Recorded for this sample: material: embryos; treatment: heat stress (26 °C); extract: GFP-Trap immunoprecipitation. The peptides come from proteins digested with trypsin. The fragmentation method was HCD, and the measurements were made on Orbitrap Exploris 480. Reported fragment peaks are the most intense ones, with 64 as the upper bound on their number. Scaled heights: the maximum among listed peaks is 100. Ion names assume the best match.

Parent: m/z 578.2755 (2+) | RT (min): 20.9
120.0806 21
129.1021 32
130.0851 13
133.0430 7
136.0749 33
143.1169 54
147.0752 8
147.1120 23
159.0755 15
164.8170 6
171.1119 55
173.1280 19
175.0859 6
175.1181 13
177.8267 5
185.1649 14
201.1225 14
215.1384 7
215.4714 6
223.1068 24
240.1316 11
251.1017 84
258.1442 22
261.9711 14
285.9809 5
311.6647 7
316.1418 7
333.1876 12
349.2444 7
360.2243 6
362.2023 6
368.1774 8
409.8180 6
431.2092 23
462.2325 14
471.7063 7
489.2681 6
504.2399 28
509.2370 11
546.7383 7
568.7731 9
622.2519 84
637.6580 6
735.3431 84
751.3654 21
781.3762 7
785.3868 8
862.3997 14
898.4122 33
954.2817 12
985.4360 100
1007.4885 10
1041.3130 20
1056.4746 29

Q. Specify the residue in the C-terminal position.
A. It is arginine (R).

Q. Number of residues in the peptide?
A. 10 residues.

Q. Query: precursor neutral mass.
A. With 1.00728 as the proton mass, (m/z − 1.00728) × 2 = 1154.536 Da.

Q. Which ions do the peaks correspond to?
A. 985.4360 (y8), 622.2519 (y5), 251.1017 (int(SY)), 735.3431 (y6), 171.1119 (b2), 143.1169 (a2), 898.4122 (y7), 136.0749 (imm(Y)), 1056.4746 (y9), 223.1068 (int(SY-CO)), 258.1442 (b3), 159.0755 (int(AS)), 462.2325 (y4), 175.1181 (y1), 333.1876 (y3), 240.1316 (b3-H2O), 368.1774 (y6^2), 133.0430 (imm(C(cam)))

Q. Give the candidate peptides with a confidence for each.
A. VASYIC[Carbamidomethyl]ESAR, 99%

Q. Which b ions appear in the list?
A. b2 and b3.

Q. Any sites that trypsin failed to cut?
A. None.